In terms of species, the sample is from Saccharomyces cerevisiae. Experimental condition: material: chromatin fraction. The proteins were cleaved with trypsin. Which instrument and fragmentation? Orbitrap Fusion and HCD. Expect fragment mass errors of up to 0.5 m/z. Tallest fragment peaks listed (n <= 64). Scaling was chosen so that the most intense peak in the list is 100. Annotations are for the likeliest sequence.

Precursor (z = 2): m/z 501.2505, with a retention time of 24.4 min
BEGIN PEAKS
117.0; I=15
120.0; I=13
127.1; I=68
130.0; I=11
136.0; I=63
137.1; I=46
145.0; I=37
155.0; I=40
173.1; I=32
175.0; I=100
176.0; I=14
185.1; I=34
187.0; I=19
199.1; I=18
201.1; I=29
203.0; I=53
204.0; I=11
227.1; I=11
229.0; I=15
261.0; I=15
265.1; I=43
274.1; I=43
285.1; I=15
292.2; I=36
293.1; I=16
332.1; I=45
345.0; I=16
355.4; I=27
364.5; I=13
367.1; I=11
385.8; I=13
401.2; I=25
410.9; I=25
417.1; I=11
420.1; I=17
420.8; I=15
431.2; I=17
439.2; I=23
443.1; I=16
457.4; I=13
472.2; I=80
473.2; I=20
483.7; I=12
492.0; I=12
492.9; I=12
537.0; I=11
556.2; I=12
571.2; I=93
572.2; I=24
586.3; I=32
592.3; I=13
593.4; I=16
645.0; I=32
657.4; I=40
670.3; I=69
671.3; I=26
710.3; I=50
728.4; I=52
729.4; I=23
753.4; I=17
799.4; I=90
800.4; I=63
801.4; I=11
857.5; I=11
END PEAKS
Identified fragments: b2-H2O (127.1), y6 (728.4), b7 (710.3), b3 (274.1), y5 (657.4), y1 (155.0), b2 (145.0), y2 (292.2), y4 (586.3), y6 13C (729.4), y3 (439.2), b4 (345.0), a2 (117.0), F immonium (120.0), y7 (857.5)
Candidate: SGEAAFFHK[Label:13C(6)15N(2)] 99%
Molecular formula: C40[13C]6H64N10[15N]2O13
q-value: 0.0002
Protein's organism: Saccharomyces cerevisiae